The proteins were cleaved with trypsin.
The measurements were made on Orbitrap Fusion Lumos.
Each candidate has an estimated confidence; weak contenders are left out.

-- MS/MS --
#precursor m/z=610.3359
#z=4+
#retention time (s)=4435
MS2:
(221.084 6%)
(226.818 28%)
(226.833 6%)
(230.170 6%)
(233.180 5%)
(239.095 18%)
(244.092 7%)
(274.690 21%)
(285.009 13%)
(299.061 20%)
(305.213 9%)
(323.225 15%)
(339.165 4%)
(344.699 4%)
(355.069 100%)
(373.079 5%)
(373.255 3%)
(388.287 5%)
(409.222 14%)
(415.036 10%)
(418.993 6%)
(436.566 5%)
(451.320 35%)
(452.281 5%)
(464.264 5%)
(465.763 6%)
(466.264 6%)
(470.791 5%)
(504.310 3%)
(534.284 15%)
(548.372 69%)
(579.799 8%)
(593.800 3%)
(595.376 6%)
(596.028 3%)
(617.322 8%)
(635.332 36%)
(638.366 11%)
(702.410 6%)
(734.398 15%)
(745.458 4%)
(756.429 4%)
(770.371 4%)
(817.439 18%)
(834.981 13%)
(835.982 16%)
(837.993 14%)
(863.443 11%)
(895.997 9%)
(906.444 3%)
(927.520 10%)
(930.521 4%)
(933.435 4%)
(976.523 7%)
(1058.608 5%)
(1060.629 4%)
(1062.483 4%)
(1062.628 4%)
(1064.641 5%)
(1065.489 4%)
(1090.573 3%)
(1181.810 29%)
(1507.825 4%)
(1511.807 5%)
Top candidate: [TMTpro]-GGDTVT[Formyl]LNETDLTQIPK[TMTpro] (confidence 0.75); or [TMTpro]-GGDTVTLNET[Formyl]DLTQIPK[TMTpro] (confidence 0.05); or [TMTpro]-GGDTVTLNETDLT[Formyl]QIPK[TMTpro] (confidence 0.05)
The peaks do not settle the modification site.
Precursor neutral mass: 2437.314 Da
Interpreted peaks, assuming the first:
451.320	y1
548.372	y2
274.690	y2^2
534.284	b3
635.332	b4
734.398	b5
863.443	b6
976.523	b7
1090.573	b8
617.322	b4-18
305.213	cleaved tag